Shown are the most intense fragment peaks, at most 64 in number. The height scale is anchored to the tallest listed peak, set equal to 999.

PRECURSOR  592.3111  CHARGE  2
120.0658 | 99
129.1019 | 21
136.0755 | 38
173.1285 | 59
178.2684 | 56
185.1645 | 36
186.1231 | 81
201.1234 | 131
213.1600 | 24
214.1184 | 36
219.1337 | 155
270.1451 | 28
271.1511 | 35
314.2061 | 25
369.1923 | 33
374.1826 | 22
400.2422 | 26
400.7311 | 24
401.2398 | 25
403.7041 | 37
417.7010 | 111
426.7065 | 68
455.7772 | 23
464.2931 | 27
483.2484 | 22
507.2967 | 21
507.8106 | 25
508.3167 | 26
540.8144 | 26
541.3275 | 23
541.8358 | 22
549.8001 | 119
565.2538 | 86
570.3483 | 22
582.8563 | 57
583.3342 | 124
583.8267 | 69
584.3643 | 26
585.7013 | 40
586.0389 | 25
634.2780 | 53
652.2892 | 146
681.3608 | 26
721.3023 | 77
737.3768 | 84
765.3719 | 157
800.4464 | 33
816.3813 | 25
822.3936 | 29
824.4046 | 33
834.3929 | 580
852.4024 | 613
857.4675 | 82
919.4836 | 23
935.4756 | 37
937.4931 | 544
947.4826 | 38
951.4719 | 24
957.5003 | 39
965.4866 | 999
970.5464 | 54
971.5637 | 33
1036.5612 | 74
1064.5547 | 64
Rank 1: NRYMSISLVT
How sure: 0.99
Chemical formula: C51H86N14O16S; Calculated mass: 1182.6067 Da; Intensity explained: 73%; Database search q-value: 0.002; From protein: G-protein coupled receptor 35 (GPR35, Q9HC97); Position in protein: 99-108; Measured neutral mass: 1182.608 Da
Assigned peaks: y1 (120.0658), y2 (219.1337), b2 (271.1511), b4 (565.2538), b5 (652.2892), b6 (765.3719), b7 (852.4024), b7²⁺ (426.7065), b8 (965.4866), b8²⁺ (483.2484), b9 (1064.5547), y2-H2O (201.1234), y3-H2O (314.2061), y4-H2O (401.2398), b5-H2O (634.2780), b6-H2O²⁺ (374.1826), b7-H2O (834.3929), b7-H2O²⁺ (417.7010), b8-H2O (947.4826), a6 (737.3768), a7 (824.4046), a8 (937.4931), a9 (1036.5612), int LV-CO (185.1645), int LV (213.1600), immonium Y (136.0755)

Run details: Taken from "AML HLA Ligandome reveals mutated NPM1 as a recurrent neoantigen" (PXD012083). The sample is from Homo sapiens. The sample: clinical group: acute myeloid leukemia; extract: HLA-bound peptides (immunoprecipitation). Peptides analyzed as is, no protease digest. Which fragmentation method? HCD.